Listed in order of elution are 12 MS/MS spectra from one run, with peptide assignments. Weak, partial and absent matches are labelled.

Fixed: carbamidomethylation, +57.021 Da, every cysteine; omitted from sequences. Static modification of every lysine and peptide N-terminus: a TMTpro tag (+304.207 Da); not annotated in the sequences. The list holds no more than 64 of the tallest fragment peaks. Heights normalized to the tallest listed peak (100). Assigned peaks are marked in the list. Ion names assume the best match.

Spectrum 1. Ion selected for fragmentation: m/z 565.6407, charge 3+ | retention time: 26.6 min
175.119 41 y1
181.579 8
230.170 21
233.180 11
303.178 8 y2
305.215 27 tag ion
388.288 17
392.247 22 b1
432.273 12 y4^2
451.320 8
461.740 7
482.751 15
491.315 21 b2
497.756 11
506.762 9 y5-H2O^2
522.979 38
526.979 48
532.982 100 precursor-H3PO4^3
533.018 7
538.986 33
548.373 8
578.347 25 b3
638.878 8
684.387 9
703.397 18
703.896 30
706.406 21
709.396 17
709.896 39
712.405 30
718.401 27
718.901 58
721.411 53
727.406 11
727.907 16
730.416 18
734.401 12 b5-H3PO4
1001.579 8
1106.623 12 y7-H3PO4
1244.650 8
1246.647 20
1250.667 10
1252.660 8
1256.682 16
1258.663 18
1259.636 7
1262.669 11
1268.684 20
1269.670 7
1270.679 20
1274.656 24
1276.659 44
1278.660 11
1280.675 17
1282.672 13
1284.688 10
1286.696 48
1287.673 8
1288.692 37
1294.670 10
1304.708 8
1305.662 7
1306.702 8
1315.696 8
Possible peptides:
1) SVSSS[+79.9663]QKQR (65%)
2) SVSS[+79.9663]SQKQR (35%)
The fragments leave the site open.

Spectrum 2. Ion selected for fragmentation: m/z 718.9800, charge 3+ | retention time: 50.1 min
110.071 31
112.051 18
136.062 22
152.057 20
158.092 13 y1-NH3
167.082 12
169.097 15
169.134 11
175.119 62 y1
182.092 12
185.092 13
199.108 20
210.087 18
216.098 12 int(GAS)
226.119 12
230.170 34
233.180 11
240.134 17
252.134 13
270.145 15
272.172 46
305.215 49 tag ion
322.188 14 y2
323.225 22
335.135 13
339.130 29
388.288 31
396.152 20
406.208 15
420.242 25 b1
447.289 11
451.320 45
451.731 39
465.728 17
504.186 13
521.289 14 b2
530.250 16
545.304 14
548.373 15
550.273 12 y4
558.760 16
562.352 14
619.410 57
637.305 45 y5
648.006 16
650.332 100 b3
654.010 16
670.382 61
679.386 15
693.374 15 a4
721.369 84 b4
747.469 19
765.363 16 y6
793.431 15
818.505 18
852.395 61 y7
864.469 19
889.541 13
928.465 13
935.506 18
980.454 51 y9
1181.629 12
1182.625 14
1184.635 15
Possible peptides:
1) DTEATS[+79.9663]GEGASQSNNFR (60%)
2) DTEAT[+79.9663]SGEGASQSNNFR (40%)
The fragments leave the site open.

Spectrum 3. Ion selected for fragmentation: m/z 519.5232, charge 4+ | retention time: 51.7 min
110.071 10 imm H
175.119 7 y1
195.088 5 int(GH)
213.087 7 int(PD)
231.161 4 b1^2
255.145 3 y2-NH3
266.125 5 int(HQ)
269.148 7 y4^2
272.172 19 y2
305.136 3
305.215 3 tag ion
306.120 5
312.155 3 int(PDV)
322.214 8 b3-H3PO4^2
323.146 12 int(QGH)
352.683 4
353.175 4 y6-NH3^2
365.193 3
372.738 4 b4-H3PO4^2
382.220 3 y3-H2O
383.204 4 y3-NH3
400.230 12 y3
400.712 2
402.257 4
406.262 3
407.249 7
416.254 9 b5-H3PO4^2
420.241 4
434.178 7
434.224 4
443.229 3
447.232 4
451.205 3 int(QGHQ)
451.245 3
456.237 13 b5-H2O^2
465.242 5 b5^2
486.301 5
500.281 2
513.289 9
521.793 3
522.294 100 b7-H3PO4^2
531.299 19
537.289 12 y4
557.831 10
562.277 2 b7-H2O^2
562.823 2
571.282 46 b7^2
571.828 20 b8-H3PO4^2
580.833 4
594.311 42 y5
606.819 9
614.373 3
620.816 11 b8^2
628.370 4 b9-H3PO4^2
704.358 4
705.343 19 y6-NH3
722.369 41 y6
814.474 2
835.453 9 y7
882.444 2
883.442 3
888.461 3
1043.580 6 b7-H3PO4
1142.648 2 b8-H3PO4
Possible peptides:
1) RLS[+79.9663]TSPDVIQGHQPR (90%)
2) RLST[+79.9663]SPDVIQGHQPR (5%)
The fragments leave the site open.

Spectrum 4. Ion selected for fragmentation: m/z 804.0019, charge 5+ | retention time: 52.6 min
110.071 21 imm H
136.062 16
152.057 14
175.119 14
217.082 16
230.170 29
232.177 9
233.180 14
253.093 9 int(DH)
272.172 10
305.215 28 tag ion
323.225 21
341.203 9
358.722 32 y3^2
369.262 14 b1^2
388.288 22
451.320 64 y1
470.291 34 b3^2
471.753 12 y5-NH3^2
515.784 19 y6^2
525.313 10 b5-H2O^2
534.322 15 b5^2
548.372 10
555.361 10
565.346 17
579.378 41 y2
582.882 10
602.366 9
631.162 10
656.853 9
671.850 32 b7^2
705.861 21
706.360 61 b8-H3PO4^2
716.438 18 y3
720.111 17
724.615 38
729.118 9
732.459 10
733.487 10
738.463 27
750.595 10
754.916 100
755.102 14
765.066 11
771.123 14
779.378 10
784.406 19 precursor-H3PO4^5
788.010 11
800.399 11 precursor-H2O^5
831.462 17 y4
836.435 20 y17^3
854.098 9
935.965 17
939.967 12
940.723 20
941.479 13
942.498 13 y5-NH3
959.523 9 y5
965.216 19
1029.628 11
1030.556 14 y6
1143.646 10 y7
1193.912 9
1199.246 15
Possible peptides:
1) KSDGACDS[+79.9663]PSSDKENSSQIAQDHQK (95%)

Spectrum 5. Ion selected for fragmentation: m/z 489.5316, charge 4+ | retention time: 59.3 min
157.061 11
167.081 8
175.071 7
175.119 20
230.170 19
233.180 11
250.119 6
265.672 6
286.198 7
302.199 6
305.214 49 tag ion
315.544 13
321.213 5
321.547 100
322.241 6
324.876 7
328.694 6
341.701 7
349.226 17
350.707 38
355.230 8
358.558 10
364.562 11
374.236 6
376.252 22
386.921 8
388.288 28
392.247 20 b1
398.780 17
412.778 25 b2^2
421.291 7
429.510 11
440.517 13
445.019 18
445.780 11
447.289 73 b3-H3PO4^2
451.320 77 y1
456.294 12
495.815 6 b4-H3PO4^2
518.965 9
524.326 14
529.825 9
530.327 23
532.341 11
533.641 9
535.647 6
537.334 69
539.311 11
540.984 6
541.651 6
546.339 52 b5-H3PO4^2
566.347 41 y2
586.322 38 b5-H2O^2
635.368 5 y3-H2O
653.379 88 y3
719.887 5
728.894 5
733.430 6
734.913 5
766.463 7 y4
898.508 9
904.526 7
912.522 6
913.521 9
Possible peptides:
1) SKS[+79.9663]PTISDK (95%)

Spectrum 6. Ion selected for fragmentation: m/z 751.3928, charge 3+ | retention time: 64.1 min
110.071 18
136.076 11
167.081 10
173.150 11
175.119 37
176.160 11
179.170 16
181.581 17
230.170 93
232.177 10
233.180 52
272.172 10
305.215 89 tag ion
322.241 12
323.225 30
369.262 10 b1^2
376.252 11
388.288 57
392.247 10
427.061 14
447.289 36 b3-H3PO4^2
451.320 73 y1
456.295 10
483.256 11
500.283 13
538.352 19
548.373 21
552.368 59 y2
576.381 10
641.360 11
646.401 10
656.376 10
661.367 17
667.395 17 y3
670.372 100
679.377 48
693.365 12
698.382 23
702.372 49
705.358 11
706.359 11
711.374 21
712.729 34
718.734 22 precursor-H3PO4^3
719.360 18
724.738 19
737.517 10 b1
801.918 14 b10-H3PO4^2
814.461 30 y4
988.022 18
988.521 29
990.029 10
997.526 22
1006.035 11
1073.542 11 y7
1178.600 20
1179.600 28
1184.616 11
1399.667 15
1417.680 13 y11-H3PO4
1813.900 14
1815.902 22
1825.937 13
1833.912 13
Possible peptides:
1) KSS[+79.9663]TSGSDFDTK (50%)
2) KSSTS[+79.9663]GSDFDTK (25%)
3) KSST[+79.9663]SGSDFDTK (15%)
4) KS[+79.9663]STSGSDFDTK (5%)
The fragments leave the site open.

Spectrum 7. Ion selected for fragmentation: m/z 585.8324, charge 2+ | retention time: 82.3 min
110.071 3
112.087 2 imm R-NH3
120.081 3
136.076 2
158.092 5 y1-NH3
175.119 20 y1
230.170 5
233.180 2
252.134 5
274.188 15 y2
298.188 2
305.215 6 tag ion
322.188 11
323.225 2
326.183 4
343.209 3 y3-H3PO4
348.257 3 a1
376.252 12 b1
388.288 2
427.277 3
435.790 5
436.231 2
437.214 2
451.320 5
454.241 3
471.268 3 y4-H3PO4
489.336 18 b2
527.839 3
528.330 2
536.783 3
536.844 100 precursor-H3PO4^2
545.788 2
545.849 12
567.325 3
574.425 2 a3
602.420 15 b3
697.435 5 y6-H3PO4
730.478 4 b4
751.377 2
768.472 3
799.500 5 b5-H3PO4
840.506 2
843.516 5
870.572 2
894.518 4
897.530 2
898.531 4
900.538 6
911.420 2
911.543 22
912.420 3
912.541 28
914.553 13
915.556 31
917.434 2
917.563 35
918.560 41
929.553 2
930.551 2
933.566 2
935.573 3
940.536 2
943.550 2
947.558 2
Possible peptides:
1) ALLQS[+79.9663]VR (99%)

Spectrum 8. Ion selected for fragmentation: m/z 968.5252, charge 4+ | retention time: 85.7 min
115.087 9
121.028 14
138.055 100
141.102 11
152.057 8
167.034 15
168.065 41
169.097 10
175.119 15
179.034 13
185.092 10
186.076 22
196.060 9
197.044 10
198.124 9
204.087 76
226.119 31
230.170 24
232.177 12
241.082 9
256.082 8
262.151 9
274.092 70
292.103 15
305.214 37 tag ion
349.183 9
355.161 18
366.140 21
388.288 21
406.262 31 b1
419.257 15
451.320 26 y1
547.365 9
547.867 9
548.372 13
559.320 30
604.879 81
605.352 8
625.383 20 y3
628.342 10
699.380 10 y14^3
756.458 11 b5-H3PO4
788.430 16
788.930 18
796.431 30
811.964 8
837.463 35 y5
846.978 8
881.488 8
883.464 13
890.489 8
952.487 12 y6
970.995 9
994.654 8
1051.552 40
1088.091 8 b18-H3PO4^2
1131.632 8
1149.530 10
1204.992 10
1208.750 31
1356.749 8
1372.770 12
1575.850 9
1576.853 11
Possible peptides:
1) TPALS[+79.9663]PQRPLTTQQPQSGTLKDPDSSK (85%)

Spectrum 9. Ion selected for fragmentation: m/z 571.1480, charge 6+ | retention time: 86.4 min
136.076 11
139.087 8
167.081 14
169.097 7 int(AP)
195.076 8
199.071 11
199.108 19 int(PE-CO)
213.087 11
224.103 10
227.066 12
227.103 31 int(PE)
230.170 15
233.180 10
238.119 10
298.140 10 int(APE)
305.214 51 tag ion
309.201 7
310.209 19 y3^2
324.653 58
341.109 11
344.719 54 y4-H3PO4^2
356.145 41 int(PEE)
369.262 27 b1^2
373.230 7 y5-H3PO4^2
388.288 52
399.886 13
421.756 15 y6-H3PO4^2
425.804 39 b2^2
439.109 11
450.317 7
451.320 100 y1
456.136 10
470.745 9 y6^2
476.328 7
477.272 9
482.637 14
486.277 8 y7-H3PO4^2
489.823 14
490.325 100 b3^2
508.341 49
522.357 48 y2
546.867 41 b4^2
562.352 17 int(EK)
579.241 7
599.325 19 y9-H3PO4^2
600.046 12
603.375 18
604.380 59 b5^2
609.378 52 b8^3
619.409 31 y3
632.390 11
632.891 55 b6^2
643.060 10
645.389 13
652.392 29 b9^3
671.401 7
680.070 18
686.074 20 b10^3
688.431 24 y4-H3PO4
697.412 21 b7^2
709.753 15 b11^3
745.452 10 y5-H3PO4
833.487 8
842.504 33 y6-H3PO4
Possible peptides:
1) KLELDGEKETAPEEPGS[+79.9663]PAK (99%)

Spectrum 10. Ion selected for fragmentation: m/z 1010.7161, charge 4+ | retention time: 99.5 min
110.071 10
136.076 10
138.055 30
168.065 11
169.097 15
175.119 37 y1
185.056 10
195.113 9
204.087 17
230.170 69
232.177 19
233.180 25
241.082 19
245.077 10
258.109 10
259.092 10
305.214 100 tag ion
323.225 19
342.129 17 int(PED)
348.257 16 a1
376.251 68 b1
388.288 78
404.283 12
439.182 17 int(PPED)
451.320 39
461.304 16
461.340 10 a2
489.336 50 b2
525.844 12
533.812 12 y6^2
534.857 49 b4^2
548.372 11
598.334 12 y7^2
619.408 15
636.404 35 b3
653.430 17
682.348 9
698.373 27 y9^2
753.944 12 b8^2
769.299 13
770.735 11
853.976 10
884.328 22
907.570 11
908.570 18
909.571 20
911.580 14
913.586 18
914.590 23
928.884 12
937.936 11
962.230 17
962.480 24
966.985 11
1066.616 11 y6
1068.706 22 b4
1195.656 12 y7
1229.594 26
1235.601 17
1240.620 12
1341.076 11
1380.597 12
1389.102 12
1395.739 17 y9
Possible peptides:
1) ALFKPPEDS[+79.9663]QDDES[+79.9663]DSDAEEEQTTKR (40%)
2) ALFKPPEDS[+79.9663]QDDESDS[+79.9663]DAEEEQTTKR (25%)
3) ALFKPPEDSQDDES[+79.9663]DS[+79.9663]DAEEEQTTKR (25%)
The fragments leave the site open.

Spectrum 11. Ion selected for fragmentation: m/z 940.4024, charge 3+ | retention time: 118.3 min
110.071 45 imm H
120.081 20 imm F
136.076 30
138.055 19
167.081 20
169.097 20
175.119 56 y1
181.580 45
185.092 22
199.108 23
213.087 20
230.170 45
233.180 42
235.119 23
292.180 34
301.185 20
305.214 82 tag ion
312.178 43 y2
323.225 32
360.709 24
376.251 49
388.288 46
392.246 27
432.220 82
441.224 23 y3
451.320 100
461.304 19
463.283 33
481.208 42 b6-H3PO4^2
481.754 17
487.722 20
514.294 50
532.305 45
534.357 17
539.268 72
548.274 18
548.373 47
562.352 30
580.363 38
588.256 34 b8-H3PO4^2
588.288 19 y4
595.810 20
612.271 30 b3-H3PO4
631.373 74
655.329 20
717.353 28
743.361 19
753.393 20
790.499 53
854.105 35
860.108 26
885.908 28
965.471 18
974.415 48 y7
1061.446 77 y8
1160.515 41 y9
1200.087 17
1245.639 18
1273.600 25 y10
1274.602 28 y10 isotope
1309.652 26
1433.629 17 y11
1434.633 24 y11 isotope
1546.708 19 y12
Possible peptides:
1) S[+79.9663]AS[+79.9663]PHDVDLCLVSPCEFEHR (98%)

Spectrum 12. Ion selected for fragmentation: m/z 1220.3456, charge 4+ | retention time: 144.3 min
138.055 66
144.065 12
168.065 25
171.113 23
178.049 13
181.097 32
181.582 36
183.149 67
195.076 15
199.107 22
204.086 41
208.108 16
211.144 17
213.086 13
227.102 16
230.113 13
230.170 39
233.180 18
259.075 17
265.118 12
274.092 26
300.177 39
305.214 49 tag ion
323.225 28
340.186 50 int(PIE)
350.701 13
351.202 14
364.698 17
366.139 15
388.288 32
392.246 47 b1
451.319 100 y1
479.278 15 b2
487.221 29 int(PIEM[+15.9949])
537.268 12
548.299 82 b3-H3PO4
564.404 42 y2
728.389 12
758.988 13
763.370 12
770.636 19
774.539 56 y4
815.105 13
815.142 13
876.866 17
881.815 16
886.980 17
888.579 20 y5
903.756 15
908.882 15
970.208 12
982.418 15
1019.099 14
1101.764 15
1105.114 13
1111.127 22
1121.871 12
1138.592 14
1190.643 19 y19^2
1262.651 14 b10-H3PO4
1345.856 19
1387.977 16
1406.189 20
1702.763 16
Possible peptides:
1) SSS[+79.9663]PTSSLTQPIEM[+15.9949]PTLSSS[+79.9663]PTEERPTVGPGQQDNPLLK (25%)
2) SSS[+79.9663]PTSSLTQPIEM[+15.9949]PTLS[+79.9663]SSPTEERPTVGPGQQDNPLLK (5%)
3) SSS[+79.9663]PTSSLTQPIEM[+15.9949]PTLSS[+79.9663]SPTEERPTVGPGQQDNPLLK (5%)
The fragments leave the site open.

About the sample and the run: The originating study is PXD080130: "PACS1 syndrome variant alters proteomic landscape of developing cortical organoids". In terms of species, the sample is from Homo sapiens. Organoids were sonicated and digested with trypsin on S-Traps, then labelled in five TMTpro 16-plexes with a pooled reference channel. Peptides were split for high-pH reverse-phase fractionation (8 fractions) and Fe-NTA phosphopeptide enrichment (5 fractions), then analysed on an Orbitrap Fusion Lumos. Conditions of this sample: material: cortical organoids. Protein cleavage by trypsin. Precursors were fragmented using HCD; instrument: Orbitrap Fusion Lumos.